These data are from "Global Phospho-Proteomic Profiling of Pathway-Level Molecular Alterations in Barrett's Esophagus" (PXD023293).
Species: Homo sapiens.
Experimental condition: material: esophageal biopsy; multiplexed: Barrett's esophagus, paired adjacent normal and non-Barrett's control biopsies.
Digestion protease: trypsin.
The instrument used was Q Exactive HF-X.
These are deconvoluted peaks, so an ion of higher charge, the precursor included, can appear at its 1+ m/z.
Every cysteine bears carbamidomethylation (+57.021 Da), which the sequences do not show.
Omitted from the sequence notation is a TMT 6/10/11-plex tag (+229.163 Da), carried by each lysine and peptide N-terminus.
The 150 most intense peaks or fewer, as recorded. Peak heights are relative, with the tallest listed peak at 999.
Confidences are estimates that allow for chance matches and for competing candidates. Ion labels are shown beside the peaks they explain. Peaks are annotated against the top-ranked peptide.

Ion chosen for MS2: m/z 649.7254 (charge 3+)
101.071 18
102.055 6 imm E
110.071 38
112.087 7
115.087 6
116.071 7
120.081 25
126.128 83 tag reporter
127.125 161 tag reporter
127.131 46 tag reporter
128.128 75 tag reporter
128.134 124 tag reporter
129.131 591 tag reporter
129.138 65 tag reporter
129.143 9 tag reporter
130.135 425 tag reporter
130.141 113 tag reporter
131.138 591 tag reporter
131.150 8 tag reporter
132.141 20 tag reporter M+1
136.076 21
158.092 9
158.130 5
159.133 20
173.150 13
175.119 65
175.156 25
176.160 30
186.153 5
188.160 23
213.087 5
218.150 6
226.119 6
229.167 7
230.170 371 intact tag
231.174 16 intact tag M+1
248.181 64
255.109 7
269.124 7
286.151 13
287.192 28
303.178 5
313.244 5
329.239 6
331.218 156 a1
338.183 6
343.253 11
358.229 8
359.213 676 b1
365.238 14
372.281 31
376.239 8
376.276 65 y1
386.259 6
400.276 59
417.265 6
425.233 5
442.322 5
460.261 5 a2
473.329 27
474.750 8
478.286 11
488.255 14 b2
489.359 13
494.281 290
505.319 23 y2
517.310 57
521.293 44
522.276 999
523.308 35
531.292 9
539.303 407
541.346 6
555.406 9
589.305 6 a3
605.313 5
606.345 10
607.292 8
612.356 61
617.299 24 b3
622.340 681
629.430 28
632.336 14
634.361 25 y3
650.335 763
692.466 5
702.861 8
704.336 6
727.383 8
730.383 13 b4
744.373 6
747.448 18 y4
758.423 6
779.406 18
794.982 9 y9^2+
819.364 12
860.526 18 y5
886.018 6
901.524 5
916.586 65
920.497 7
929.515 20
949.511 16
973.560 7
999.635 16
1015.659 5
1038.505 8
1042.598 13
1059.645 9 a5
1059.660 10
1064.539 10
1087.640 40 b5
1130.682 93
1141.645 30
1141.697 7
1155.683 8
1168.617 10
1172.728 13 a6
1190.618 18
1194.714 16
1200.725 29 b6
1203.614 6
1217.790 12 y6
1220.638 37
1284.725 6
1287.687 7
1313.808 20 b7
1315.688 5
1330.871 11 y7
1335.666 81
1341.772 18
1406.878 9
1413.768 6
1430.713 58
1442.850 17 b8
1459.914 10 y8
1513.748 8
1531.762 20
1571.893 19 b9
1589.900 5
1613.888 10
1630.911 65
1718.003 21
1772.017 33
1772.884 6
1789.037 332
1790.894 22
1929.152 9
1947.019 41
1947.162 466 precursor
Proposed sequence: EEEIKLLEEK, confident, 99%
PTMs: only the fixed ones
Share of listed intensity explained: 45%
Cleavages seen: 9 of 9
Organism: Homo sapiens
Measured neutral mass: 1946.154 Da
Termini: one end was not made by the enzyme